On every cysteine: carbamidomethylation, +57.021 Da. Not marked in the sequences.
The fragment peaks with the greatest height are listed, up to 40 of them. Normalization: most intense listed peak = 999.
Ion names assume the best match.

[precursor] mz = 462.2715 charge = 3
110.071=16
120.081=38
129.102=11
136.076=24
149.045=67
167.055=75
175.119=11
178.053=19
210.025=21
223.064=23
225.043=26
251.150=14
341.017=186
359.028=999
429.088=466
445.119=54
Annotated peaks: [(110.071, "Imm-H"), (136.076, "Imm-Y"), (175.119, "y1")]
Rank 1: YIHLLAEIEKR
Posterior probability: 0.60
Measured neutral mass: 1383.793 Da

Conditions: Proteins were cut into peptides with trypsin. The mass spectrometer was Orbitrap Fusion. Peaks come from MaxQuant's processed lists, in which most multiply charged fragments are given as 1+.